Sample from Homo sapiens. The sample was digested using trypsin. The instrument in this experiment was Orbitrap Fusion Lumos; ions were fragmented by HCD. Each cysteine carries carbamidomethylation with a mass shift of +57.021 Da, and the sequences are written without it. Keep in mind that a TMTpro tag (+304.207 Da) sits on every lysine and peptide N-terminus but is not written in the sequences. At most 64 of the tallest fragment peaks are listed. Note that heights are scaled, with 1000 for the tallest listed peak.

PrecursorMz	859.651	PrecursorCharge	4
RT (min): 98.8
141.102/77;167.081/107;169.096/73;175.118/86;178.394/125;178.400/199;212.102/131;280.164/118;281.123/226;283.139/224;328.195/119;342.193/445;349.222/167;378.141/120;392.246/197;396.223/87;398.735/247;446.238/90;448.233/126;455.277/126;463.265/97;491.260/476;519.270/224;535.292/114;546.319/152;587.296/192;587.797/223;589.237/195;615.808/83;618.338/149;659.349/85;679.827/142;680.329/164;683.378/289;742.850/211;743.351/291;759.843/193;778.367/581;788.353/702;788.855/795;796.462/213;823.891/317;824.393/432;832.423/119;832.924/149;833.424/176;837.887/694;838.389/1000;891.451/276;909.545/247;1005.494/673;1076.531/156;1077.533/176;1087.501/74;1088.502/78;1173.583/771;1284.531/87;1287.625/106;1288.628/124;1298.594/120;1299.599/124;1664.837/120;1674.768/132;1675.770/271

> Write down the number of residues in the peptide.
The peptide has 27 residues.

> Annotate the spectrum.
175.118 [y1], 448.233 [y3], 519.270 [y4], 618.338 [y5], 778.367 [y6], 891.451 [y7], 1005.494 [y8], 1076.531 [y9], 1173.583 [y10], 587.296 [y10^2], 1287.625 [y11], 392.246 [b1], 546.319 [b3], 683.378 [b4], 342.193 [b4^2], 796.462 [b5], 398.735 [b5^2], 909.545 [b6], 455.277 [b6^2], 535.292 [b7^2], 679.827 [b9^2], 759.843 [b10^2], 788.353 [b11^2], 1674.768 [b12], 837.887 [b12^2], 832.423 [y15-H3PO4^2], 141.102 [int PA-CO], 169.096 [int PA], 212.102 [int PN], 283.139 [int NPA], 378.141 [int PIS[Phospho]], 396.223 [int PANI], 589.237 [int PIS[Phospho]PN], 587.797 [y10^2+i], 680.329 [b9^2+i], 788.855 [b11^2+i], 832.924 [y15-H3PO4^2+i], 833.424 [y15-H3PO4^2+2i], 838.389 [b12^2+i], 1077.533 [y9+i], 1288.628 [y11+i]

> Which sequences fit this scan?
SPGHILCCECGVPIS[Phospho]PNPANICVACLR (confidence 99%)

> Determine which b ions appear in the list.
b1, b3, b4, b5, b6, b7, b9, b10, b11 and b12.

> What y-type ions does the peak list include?
y1, y3, y4, y5, y6, y7, y8, y9, y10 and y11.

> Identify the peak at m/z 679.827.
The ion at m/z 679.827 is b9^2, corresponding to the first 9 residues (SPGHILCCE), charge 2+.